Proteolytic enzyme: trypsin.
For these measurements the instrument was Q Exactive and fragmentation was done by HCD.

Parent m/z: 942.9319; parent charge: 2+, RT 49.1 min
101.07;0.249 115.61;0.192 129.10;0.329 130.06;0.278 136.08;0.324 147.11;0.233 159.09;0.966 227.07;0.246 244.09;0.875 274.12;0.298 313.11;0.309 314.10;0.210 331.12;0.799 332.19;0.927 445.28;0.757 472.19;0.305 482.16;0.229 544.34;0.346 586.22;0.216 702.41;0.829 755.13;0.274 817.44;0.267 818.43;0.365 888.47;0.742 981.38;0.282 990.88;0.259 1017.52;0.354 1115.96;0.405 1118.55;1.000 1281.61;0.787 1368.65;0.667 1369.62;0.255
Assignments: y11 = 1118.55; immonium W = 159.09; y3 = 332.19; b2 = 244.09; y7 = 702.41; b3 = 331.12; y12 = 1281.61; y4 = 445.28; y9 = 888.47; y13 = 1368.65; y10 = 1017.52; y5 = 544.34; y1-H2O = 129.10; immonium Y = 136.08; b3-H2O = 313.11; SW internal = 274.12; y8 = 817.44; a1 = 101.07; b2-NH3 = 227.07; y1 = 147.11; b5-H2O = 586.22; b3-NH3 = 314.10
Putative IDs:
* QDSWSYTEADGTVLGQK (99%)
Formula: C81H121N21O31
Theoretical neutral mass: 1883.8537 Da
Mass error: -2.4 ppm
Explained intensity: 80%
Cleavages seen: 13 of 16
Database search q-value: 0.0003
Measured neutral mass: 1883.849 Da
Order taken from the database: Q1-D2, G11-T12, G15-Q16